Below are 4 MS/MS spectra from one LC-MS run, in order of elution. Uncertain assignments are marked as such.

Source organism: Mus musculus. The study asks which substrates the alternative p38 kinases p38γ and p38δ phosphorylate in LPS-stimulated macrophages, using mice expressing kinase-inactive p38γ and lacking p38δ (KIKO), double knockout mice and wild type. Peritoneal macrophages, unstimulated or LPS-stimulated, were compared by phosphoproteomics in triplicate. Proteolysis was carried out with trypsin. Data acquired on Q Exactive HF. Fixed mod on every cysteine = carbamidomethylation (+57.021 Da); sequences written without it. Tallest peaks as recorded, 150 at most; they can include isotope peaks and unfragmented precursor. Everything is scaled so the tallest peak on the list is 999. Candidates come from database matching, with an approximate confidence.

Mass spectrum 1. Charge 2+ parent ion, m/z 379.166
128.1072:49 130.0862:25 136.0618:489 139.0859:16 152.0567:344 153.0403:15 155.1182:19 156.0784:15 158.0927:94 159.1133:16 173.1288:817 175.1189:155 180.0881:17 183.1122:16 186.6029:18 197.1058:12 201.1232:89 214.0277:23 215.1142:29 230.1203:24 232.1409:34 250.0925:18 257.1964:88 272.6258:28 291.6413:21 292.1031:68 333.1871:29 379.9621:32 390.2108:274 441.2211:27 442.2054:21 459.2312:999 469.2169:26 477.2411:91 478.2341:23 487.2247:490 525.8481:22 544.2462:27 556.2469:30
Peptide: SLS(+79.97)GTGR
How sure: high
Alternative assignments: S(+79.97)LSGTGR [very low]
Localization is not certain.
Modified residues: phosphorylation on S3; Molecular formula: C26H49N10O14P; Share of listed intensity explained: 56%; Order not fixed by the main ion series: S1-L2
Annotated peaks under the best match: 158.0927 = y1-NH3, 173.1288 = a2, 175.1189 = y1, 183.1122 = b2-H2O, 186.6029 = y4-H2O++, 201.1232 = b2, 215.1142 = y2-NH3, 230.1203 = y5-H3PO4++, 232.1409 = y2, 333.1871 = y3, 390.2108 = y4, 459.2312 = y5-H3PO4

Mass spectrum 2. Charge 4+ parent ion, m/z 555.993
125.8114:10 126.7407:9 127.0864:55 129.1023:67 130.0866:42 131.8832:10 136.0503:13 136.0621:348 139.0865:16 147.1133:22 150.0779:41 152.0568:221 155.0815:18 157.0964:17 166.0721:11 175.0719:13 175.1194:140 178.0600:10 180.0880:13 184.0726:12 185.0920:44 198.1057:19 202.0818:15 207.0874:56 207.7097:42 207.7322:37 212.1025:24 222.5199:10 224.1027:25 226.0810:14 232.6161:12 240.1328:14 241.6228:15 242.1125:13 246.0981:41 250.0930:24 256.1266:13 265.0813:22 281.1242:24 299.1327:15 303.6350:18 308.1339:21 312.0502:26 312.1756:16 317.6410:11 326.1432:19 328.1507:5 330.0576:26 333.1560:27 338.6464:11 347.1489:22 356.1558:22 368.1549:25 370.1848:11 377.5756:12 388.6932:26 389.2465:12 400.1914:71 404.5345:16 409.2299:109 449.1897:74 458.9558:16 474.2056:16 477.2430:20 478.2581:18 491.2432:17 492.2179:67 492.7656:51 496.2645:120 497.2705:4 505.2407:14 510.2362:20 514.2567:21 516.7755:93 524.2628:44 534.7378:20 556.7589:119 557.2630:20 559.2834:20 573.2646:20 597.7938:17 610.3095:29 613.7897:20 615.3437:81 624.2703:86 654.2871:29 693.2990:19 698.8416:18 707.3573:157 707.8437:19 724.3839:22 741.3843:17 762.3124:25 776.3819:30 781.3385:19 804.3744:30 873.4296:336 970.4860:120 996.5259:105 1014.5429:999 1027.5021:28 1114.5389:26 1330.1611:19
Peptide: HSTPSNSSNPSGPPS(+79.97)PNSPHR
How sure: very high
Alternative assignments: none in contention
Modified residues: phosphorylation on S15; Molecular formula: C87H134N31O36P; Share of listed intensity explained: 32%; Taxon: Mus musculus; Order not fixed by the main ion series: H1-T3, S8-G12, P13-S15
Annotated peaks: 175.1194 = y1, 207.0874 = b2-H2O, 212.1025 = b4++, 224.1027 = internal PSG-H2O, 242.1125 = internal PSG, 281.1242 = internal PSN-H2O, 299.1327 = internal PSN, 303.6350 = b6-H2O++, 308.1339 = b3-H2O, 312.1756 = y2, 326.1432 = b3, 347.1489 = b7-H2O++, 356.1558 = b7++, 388.6932 = y7-H3PO4++, 409.2299 = y3, 478.2581 = y4-H2O, 492.2179 = b5-H2O, 496.2645 = y4, 497.2705 = y4 13C, 510.2362 = b5, 514.2567 = y10-H3PO4++, 534.7378 = y9++, 610.3095 = y5, 624.2703 = b6, 693.2990 = b7-H2O, 707.3573 = y6, 776.3819 = y7-H3PO4, 873.4296 = y8-H3PO4, 970.4860 = y9-H3PO4, 1027.5021 = y10-H3PO4, 1114.5389 = y11-H3PO4

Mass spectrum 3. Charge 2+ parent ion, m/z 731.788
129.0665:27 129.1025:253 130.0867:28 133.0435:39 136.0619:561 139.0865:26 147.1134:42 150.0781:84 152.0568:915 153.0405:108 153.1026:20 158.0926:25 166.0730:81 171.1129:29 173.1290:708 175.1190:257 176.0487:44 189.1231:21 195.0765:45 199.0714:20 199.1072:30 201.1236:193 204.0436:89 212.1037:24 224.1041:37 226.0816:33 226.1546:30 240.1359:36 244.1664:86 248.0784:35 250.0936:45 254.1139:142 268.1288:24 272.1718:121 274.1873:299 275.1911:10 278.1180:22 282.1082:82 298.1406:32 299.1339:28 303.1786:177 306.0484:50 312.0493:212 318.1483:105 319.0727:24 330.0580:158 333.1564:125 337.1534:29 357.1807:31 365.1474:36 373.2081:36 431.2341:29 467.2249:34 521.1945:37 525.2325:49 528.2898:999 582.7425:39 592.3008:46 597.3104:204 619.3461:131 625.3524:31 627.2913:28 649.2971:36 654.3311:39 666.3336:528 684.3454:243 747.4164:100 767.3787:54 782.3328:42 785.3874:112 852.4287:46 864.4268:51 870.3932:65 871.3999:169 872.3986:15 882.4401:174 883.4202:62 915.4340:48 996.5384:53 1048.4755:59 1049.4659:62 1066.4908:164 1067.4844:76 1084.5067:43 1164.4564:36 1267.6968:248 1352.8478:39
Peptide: SLDS(+79.97)PTSS(+79.97)PGAGAR
How sure: high
Alternative assignments: none in contention
Modified residues: phosphorylation on S4 and phosphorylation on S8; Molecular formula: C52H89N17O28P2; Share of listed intensity explained: 33%; Taxon: Mus musculus; Order not fixed by the main ion series: S1-L2, D3-S8, G10-A11, G12-A13
Annotated peaks: 158.0926 = y1-NH3, 173.1290 = a2, 175.1190 = y1, 201.1236 = b2, 298.1406 = b3-H2O, 303.1786 = y3, 431.2341 = y5, 528.2898 = y6, 582.7425 = y12-H3PO4++, 597.3104 = y7-H3PO4, 684.3454 = y8-H3PO4, 785.3874 = y9-H3PO4, 882.4401 = y10-H3PO4, 1164.4564 = y12-H3PO4

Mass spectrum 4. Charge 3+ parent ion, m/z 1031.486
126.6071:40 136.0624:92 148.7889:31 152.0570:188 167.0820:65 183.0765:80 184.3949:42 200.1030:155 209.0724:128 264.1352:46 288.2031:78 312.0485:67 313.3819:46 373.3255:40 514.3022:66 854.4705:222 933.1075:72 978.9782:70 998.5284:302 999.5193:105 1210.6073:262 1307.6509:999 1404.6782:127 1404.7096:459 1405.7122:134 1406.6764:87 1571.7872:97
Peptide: AQPSDNAPEKGNKSPS(+79.97)PPPDGSPAATPEIR
How sure: low
Alternative assignments: AQPSDNAPEKGNKS(+79.97)PSPPPDGSPAATPEIR [low]
Localization is not certain.
Taxon: Mus musculus
Annotated peaks under the best match: 183.0765 = b2-NH3, 200.1030 = b2, 288.2031 = y2, 514.3022 = y4, 854.4705 = y8, 998.5284 = y10, 1210.6073 = y12, 1307.6509 = y13, 1404.7096 = y14, 1405.7122 = y14 13C, 1406.6764 = b14-H2O